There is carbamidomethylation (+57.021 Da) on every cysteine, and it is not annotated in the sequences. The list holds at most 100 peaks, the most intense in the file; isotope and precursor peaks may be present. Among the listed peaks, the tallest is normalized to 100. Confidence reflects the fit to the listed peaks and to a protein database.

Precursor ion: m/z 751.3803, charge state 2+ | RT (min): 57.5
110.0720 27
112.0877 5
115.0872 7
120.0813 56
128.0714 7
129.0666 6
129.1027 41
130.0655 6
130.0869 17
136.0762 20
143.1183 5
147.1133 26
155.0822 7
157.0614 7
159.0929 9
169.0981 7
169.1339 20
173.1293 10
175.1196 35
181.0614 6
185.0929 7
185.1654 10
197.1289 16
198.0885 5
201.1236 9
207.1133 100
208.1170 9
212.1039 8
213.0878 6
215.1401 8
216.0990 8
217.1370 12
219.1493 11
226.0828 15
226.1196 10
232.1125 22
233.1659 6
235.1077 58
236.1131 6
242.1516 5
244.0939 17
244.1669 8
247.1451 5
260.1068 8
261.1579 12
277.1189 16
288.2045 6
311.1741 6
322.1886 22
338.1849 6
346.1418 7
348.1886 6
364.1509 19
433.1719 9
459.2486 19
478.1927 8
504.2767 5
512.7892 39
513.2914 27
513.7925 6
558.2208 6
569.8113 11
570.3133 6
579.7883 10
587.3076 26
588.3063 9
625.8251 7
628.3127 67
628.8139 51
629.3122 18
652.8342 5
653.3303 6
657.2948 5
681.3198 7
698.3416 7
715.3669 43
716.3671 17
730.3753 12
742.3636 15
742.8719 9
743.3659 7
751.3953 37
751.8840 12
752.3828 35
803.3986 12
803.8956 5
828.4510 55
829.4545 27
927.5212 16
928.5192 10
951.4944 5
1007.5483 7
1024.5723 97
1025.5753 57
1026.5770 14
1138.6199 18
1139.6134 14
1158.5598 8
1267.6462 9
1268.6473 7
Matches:
  SFENPVLQQHFR	very strong, 99%
Error: -0.9 ppm | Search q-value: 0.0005 | Termini: one end was not made by the enzyme
Assignments:
| m/z | ion |
|---|---|
| 207.1133 | a2 |
| 1024.5723 | y8 |
| 235.1077 | b2 |
| 1025.5753 | y8 13C |
| 120.0813 | imm F |
| 828.4510 | y6 |
| 715.3669 | y5 |
| 512.7892 | y8++ |
| 175.1196 | y1 |
| 513.2914 | y8++ 13C |
| 829.4545 | y6 13C |
| 110.0720 | imm H |
| 587.3076 | y4 |
| 322.1886 | y2 |
| 169.1339 | internal-PV-CO |
| 459.2486 | y3 |
| 364.1509 | b3 |
| 1138.6199 | y9 |
| 716.3671 | y5 13C |
| 244.0939 | internal-EN |
| 197.1289 | internal-PV |
| 927.5212 | y7 |
| 277.1189 | internal-FE |
| 226.0828 | internal-EN-H2O |
| 1139.6134 | y9 13C |
| 1026.5770 | y8 13C2 |
| 569.8113 | y9++ |
| 928.5192 | y7 13C |
| 208.1170 | a2 13C |
| 588.3063 | y4 13C |
| 478.1927 | b4 |
| 212.1039 | internal-NP |
| 216.0990 | internal-EN-CO |
| 698.3416 | y5-NH3 |
| 625.8251 | y10-NH3++ |
| 346.1418 | b3-H2O |
| 1007.5483 | y8-NH3 |
| 513.7925 | y8++ 13C2 |
| 570.3133 | y9++ 13C |
| 311.1741 | internal-NPV |
| 236.1131 | b2 13C |
| 558.2208 | b5-NH3 |
| 657.2948 | b6-NH3 |
| 504.2767 | y8-NH3++ |
| 112.0877 | imm R-NH3 |
| 242.1516 | internal-LQ |

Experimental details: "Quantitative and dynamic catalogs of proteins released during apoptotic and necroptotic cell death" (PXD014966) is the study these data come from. The biological material was derived from Homo sapiens. The study maps proteins released by human myeloid cells undergoing TNF-induced apoptosis or necroptosis using label-free proteomics in time-course experiments. These runs are total proteomes of cells treated with vehicle, a caspase inhibitor, or TNF plus a SMAC mimetic for 1 to 7 hours. The sample: time: 1 h; method: label-free. Cleaved with trypsin. The experiment used HCD for fragmentation.